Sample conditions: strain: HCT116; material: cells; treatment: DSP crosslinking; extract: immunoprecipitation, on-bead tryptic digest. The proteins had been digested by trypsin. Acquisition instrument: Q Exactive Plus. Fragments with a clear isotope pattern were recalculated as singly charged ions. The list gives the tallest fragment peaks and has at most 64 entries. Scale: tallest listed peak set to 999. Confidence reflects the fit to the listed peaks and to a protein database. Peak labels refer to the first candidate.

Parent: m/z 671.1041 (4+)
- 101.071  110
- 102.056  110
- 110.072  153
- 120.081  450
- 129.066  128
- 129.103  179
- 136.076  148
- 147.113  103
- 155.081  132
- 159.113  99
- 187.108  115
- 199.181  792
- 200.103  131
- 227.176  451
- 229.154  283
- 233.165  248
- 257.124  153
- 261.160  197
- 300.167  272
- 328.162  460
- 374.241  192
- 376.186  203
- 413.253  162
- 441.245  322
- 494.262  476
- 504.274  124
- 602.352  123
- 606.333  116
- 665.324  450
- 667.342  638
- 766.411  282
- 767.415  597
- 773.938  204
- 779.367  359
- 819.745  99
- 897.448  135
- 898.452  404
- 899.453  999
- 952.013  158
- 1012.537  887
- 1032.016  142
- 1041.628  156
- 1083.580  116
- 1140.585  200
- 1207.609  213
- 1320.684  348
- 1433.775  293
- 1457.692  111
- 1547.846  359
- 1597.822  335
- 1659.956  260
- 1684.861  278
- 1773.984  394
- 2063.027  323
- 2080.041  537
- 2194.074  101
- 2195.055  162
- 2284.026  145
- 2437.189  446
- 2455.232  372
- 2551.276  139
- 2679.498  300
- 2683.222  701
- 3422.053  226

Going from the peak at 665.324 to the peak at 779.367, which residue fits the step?
The gap comes to 114.043. The residue that fits is asparagine (N), residue mass 114.043.

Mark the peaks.
ion	m/z
y1 +K	147.113
y4 +PSY	494.262
y6 +GN	665.324
y7 +N	779.367
y19	2080.041
y20 +D	2195.055
y22 +FL	2455.232
b2 +IL	227.176
b3 +F	374.241
b5 +LD	602.352
b13	1433.775
b14++ +I	773.938
b15 +I	1659.956
b16 +N	1773.984
b17++ +E	952.013
y1-H2O	129.103
y13-NH3	1457.692
y19-NH3	2063.027
y19-NH3++	1032.016
y22-H2O	2437.189
y23-NH3	2551.276
a2	199.181
internal FLD	376.186
internal PSGKVH	606.333
immonium E	102.056
immonium H	110.072
immonium F	120.081
immonium Y	136.076

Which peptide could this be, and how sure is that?
ILFLDPSGKVHPEIINENGNPSYK (prob. 99%)

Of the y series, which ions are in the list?
y1, y4, y6, y7, y19, y20 and y22.

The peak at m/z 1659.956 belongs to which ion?
The signal at m/z 1659.956 is annotated b15: the first 15 residues (ILFLDPSGKVHPEII), charge 1+.

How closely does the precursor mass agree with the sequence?
The m/z should be 671.1038 in theory, so the error is +0.5 ppm.